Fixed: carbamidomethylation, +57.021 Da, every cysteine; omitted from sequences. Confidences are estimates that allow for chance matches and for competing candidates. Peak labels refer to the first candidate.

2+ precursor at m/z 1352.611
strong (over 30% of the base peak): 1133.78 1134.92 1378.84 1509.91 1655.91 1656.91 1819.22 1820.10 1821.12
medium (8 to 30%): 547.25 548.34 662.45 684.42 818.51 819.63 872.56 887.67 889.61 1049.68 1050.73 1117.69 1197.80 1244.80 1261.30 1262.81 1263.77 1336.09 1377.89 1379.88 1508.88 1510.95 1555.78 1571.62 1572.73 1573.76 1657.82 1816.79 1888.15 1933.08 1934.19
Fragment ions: 662.45 y6, 818.51 y8, 889.61 y9, 1133.78 y11, 1262.81 y12, 1377.89 y13, 1508.88 y14, 1655.91 y15, 1819.22 y16, 1049.68 b9, 872.56 y9-NH3, 1244.80 y12-H2O, 1050.73 b9 M+1, 1134.92 y11 M+1, 1656.91 y15 M+1, 1820.10 y16 M+1
Suggested sequence: ALCQNADIYFMDEPFAGVDAATER
ID confidence: good
PTMs: only the fixed ones
Intensity explained: 54%
Bond coverage: 9 of 23
From protein: Manganese transport system ATP-binding protein MntB (mntB, O34338)
Observed mass: 2703.207 Da
Residues the ladder does not order: A1-I8, P14-F15, G17-V18, D19-R24

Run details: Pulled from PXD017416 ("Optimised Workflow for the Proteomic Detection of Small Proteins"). The specimen is from Bacillus subtilis subsp. subtilis str. 168. Sample conditions: strain: 168 trp+; material: cells; extract: trypsin digest; method: LTQ Orbitrap Elite, CID. The sample was digested using trypsin. Fragmentation technique: CID. MS2 resolution: low (0.5 m/z tolerance).